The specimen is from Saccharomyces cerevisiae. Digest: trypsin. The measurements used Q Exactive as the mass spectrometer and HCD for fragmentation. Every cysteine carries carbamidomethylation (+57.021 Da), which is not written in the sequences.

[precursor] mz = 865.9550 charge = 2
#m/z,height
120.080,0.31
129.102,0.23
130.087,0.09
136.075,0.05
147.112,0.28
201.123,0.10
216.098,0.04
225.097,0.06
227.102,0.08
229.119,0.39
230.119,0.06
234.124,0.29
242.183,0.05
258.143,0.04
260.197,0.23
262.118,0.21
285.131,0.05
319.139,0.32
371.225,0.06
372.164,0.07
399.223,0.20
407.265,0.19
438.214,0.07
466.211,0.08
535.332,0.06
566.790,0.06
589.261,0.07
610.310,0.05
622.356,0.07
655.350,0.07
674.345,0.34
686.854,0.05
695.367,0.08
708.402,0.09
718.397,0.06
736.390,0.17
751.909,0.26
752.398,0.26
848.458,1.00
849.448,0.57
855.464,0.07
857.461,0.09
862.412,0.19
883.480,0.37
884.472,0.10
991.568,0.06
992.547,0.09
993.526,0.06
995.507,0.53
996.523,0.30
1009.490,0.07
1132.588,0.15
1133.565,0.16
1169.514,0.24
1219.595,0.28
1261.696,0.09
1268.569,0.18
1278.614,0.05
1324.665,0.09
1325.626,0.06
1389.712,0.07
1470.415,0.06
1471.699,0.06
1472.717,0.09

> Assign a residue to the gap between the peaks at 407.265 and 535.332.
The gap is 128.067, which matches glutamine (Q), residue mass 128.059.

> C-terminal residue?
Lysine [K].

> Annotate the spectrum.
y7 848.458; y8 995.507; b2 229.119; b8 883.480; immonium F 120.080; y10 1219.595; y1 147.112; y13(2+) 751.909; y1-H2O 129.102; y2 260.197; b4 399.223; y3 407.265; b7 736.390; y9 1132.588; a2 201.123; b12 1324.665; precursor-NH3(2+) 857.461; y1-NH3 130.087; a7 708.402; y12(2+) 695.367; internal PE 227.102; y5 622.356; internal SHF 372.164; internal PESQF 589.261; y12 1389.712; b7-H2O 718.397; b13 1471.699; y9(2+) 566.790; internal SH 225.097; y4 535.332; y10(2+) 610.310; y12-NH3(2+) 686.854; internal GLS 258.143; internal SQ 216.098

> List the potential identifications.
VELGLSHFPESQFLK (prob. 0.99)

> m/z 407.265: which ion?
The ion y3 accounts for m/z 407.265: the last 3 residues (FLK), charge 1+.

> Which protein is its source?
Enhancer of translation termination 1 (ETT1, Q08421), residues 144 to 158.

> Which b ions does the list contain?
b2, b4, b7, b8, b12 and b13.